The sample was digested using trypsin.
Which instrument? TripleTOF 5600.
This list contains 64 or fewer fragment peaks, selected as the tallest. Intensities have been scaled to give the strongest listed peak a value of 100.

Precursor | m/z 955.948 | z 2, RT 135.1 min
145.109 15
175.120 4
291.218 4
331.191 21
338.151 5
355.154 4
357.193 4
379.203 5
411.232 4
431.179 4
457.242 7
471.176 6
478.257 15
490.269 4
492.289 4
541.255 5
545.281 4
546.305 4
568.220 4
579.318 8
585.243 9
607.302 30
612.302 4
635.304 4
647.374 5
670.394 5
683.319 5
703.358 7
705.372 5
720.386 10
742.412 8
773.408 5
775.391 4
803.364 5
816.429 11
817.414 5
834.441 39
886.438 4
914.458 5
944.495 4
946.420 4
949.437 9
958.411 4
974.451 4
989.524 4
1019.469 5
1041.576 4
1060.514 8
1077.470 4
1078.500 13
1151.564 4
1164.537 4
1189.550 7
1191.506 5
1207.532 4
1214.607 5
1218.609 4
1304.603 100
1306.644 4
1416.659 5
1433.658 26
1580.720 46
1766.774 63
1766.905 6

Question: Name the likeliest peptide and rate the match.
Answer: (+144.10)-WFEPEEDNPMLGFR
Certainty: 99%

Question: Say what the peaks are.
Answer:
y1 175.120
y3 379.203
y4 492.289
y6 720.386
y7 834.441
y8 949.437
y9 1078.500
y10 1207.532
y11 1304.603
y12 1433.658
y13 1580.720
b1 331.191
b2 478.257
b3 607.302
b7 1077.470
b8 1191.506
y6-NH3 703.358
y7-NH3 817.414
y10-H2O 1189.550
internal PEED 471.176
intact tag 145.109

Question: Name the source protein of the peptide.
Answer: Phosphoenolpyruvate synthase (A4H96_12810, A0A179B8F6), residues 600 to 613 (not unique: other genes encoding it, 1).